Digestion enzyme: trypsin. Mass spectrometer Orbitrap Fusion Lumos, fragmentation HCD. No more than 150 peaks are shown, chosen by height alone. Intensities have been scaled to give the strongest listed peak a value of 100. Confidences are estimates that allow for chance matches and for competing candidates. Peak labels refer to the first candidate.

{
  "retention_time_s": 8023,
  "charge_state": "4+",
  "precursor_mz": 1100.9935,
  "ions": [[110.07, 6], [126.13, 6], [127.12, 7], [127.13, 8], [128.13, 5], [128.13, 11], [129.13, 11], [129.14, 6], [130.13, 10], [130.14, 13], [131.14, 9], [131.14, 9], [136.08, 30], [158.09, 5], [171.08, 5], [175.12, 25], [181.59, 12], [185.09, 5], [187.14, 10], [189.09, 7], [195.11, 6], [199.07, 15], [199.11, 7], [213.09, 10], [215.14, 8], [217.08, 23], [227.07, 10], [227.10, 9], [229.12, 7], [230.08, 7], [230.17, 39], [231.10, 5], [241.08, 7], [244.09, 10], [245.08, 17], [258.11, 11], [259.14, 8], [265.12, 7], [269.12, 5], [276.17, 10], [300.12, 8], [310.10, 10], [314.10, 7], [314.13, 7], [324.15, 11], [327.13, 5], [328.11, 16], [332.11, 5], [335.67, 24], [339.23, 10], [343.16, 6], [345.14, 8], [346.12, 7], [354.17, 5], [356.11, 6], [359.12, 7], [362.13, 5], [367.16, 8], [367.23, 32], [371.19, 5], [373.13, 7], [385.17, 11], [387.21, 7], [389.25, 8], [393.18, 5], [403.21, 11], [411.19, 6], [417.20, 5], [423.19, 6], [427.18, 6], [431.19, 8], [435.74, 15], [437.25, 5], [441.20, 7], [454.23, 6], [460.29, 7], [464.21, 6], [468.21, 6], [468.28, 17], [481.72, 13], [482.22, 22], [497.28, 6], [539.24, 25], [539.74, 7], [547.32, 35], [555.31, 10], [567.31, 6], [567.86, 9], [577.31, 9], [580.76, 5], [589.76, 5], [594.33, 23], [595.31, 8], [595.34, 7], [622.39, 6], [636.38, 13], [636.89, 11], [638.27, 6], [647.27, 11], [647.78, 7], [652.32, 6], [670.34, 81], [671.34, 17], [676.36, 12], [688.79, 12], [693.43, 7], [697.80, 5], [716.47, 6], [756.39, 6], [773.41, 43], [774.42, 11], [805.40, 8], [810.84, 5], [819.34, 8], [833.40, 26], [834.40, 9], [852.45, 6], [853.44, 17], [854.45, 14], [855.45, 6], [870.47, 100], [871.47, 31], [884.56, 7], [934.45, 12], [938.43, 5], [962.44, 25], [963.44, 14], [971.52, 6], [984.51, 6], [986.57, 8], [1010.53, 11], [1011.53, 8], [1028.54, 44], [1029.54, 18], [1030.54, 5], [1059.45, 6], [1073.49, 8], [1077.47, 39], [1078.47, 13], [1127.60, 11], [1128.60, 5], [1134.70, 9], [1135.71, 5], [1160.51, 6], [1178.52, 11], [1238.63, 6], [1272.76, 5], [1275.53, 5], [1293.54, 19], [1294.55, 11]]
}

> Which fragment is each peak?
immonium H 110.07, reporter ion 126.13, reporter ion 127.12, reporter ion 127.13, reporter ion 128.13, reporter ion 128.13, reporter ion 129.13, reporter ion 129.14, reporter ion 130.13, reporter ion 130.14, reporter ion 131.14, reporter ion 131.14, immonium Y 136.08, y1-NH3 158.09, internal-TS-H2O 171.08, y1 175.12, internal-TL-CO 187.14, internal-TS 189.09, internal-PP 195.11, internal-DT-H2O 199.07, internal-TP 199.11, internal-TE-H2O 213.09, internal-TL 215.14, internal-DT 217.08, internal-ED-H2O 227.07, internal-PE 227.10, internal-LD 229.12, internal-ND 230.08, intact tag 230.17, internal-TE 231.10, internal-DQ 244.09, internal-ED 245.08, internal-QE 258.11, y2-NH3 259.14, internal-YT 265.12, y2 276.17, internal-DTD-H2O 314.10, internal-PES 314.13, internal-PPE 324.15, internal-TDQ-H2O 327.13, internal-EDT-H2O 328.11, internal-DTD 332.11, b4^2 335.67, a1 339.23, internal-LND 343.16, internal-TDQ 345.14, internal-EDT 346.12, internal-NDE 359.12, b1 367.23, internal-QEL 371.19, internal-DQE 373.13, internal-PESA 385.17, y7^2 387.21, y3 389.25, internal-GAYT 393.18, internal-PPES 411.19, b5^2 417.20, y8^2 435.74, y4 460.29, b2 468.28, b6^2 481.72, internal-PPESA 482.22, b7^2 539.24, b7^2 M+1 539.74, y5 547.32, b3 555.31, b8-H2O^2 580.76, b8^2 589.76, internal-PPESAI 595.31, b9-H2O^2 638.27, b9^2 647.27, b9^2 M+1 647.78, b4-H2O 652.32, b4 670.34, b4 M+1 671.34, y6 676.36, b10-H2O^2 688.79, b10^2 697.80, y7-NH3 756.39, y7 773.41, y7 M+1 774.42, a5 805.40, b13^2 819.34, b5 833.40, b5 M+1 834.40, y8-H2O 852.45, y8-NH3 853.44, y8-NH3 M+1 854.45, y8-NH3 M+2 855.45, y8 870.47, y8 M+1 871.47, a6 934.45, b6 962.44, b6 M+1 963.44, y9 971.52, y10-H2O 1010.53, y10-H2O M+1 1011.53, y10 1028.54, y10 M+1 1029.54, y10 M+2 1030.54, b7-H2O 1059.45, b7 1077.47, b7 M+1 1078.47, y11 1127.60, y11 M+1 1128.60, b8-H2O 1160.51, b8 1178.52, y12-H2O 1238.63, b9-H2O 1275.53, b9 1293.54, b9 M+1 1294.55

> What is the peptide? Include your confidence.
[+229.1629]-HTSDYEDTDTEGGAYTDQELDETLNDEVGTPPESAITR (99%)